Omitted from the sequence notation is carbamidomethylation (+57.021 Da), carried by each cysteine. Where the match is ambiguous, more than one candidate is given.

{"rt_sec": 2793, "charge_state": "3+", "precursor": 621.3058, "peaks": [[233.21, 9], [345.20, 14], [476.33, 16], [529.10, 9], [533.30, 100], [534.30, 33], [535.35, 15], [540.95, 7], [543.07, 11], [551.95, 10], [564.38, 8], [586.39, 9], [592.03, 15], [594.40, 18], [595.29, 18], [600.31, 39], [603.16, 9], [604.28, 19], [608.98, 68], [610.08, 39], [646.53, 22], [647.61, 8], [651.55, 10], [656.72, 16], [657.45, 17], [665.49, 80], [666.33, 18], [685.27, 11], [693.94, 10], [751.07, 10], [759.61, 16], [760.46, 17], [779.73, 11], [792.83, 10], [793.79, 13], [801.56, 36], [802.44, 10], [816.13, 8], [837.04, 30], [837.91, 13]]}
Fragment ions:
mz,ion
345.20,y3+
476.33,y4+
533.30,y5+
646.53,y6+
760.46,y7+
801.56,y14++
551.95,b9++
608.98,b10++
665.49,b11++
693.94,b12++
759.61,b13++
816.13,b14++
233.21,a2+
534.30,y5+ M+1
647.61,y6+ M+1
Rank 1: FLNEHAQDFNLGMIGR 90%
Calculated mass: 1860.8941 Da | Precursor mass error: +0.8 ppm | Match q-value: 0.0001 | From protein: Electron transfer protein, putative (Tb10.389.1140, Q388Y9) | Protein positions: 223-238 | Observed mass: 1860.896 Da | Order not shown by the fragments: F1-L2, N3-F9, G15-R16

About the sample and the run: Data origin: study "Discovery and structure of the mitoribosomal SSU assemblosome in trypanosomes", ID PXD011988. The sample material stems from Trypanosoma brucei brucei TREU927. The sample: strain: TREU927; material: affinity-purified mitoribosomal small subunit assembly intermediate. The peptides result from digestion with trypsin. Spectra from LTQ Orbitrap Elite. Expect fragment mass errors of up to 0.5 m/z.